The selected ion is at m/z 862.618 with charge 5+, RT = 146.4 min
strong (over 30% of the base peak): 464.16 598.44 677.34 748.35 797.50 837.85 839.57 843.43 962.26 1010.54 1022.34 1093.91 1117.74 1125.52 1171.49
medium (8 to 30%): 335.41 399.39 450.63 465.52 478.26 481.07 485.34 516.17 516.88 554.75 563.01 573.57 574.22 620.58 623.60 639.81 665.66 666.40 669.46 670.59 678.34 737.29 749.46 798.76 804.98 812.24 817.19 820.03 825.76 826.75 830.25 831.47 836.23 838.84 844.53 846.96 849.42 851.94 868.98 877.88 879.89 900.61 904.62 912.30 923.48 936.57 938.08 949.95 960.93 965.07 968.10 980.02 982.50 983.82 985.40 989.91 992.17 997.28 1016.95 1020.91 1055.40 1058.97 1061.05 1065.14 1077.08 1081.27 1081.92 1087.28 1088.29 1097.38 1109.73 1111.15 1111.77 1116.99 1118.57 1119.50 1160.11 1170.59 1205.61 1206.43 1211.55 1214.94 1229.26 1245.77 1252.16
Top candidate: (tmt)-AALLAQYADVT(ph)DEEDEADK(tmt)K(tmt)DDAGASTANVSSDR, toss-up; (tmt)-AALLAQYADVTDEEDEADK(tmt)K(tmt)DDAGAS(ph)TANVSSDR, toss-up; (tmt)-AALLAQYADVTDEEDEADK(tmt)K(tmt)DDAGAST(ph)ANVSSDR, long shot
Source protein: Coiled-coil domain-containing protein 43 (Ccdc43, Q9CR29); Neutral mass: 4308.054 Da
Matched peaks under the best match: [(464.16, "y4"), (485.34, "b3"), (598.44, "b4"), (669.46, "b5"), (677.34, "y6"), (748.35, "y7"), (749.46, "y7 iso1"), (797.50, "b6"), (837.85, "y20^3+"), (843.43, "p-H3PO4^5+"), (849.42, "y8"), (936.57, "y9"), (1022.34, "y24^3+"), (1093.91, "y26^3+"), (1125.52, "b25^3+"), (1171.49, "y28^3+"), (1245.77, "b10")]

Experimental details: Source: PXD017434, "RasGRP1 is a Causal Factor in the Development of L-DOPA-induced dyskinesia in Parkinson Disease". Sampled organism(s): Mus musculus. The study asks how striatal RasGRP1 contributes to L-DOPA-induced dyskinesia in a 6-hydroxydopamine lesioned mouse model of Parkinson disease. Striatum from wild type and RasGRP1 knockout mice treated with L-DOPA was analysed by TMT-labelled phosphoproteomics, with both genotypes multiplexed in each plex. Sample conditions: material: striatum; treatment: L-DOPA; extract: phosphopeptide enrichment (Fe-NTA). Proteins were cut into peptides with trypsin. MS instrument: Orbitrap Fusion | fragmentation: CID. Fragment m/z values are accurate only to about 0.5.